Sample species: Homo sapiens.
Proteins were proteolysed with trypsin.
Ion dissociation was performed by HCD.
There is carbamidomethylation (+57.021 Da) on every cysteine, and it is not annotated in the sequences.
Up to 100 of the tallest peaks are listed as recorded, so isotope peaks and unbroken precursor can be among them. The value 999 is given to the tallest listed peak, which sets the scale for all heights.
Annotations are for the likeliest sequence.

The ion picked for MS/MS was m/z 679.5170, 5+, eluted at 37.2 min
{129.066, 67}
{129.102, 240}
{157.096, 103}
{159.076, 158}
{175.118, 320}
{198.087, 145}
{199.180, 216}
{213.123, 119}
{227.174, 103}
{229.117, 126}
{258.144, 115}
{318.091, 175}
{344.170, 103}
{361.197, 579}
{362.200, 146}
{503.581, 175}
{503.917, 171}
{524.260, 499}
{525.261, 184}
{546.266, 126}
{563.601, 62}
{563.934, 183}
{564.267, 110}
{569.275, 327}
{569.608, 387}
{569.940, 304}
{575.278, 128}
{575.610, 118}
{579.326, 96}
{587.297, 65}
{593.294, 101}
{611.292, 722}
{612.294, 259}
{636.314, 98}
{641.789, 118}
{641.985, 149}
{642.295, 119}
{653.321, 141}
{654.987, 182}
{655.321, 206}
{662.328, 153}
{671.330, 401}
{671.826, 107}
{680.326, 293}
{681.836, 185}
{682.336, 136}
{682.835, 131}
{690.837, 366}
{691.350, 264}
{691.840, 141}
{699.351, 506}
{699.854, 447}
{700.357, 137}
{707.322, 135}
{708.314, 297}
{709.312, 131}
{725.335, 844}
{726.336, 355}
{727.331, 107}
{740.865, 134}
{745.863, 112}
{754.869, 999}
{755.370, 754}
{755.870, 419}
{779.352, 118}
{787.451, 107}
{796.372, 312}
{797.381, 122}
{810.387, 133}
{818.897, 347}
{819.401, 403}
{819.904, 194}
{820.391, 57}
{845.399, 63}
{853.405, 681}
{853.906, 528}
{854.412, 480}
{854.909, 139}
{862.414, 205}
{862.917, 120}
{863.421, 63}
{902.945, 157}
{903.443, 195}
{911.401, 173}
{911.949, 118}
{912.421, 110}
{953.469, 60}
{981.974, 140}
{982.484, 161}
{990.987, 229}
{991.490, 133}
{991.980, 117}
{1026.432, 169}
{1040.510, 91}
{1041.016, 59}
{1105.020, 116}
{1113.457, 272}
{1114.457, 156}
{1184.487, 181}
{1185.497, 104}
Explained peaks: y1 at 175.118 | y2 at 361.197 | y3 at 524.260 | y4 at 611.292 | y5 at 725.335 | y6 at 796.372 | y7 at 911.401 | y8 at 1026.432 | y9 at 1113.457 | y10 at 1184.487 | b15++ at 819.401 | b17++ at 912.421 | y2-NH3 at 344.170 | y5-H2O at 707.322 | y5-NH3 at 708.314 | y6-NH3 at 779.352 | b15-H2O++ at 810.387 | b17-H2O++ at 903.443 | internal-VTG at 258.144 | internal-SDD at 318.091 | y2 isotope at 362.200 | y3 isotope at 525.261 | y4 isotope at 612.294 | y5-NH3 isotope at 709.312 | y5 isotope at 726.336 | y6 isotope at 797.381 | b15++ isotope at 819.904 | y9 isotope at 1114.457 | y10 isotope at 1185.497
Match: (ac)-LHSHDIKYGSGSGQQSVTGVEASDDANSYWR
Match confidence: 0.90
Could also be: none close
Modified residues: acetylation on the N-terminus
Precursor mass error: +5.7 ppm
Bond coverage: 12 of 30
Organism: Homo sapiens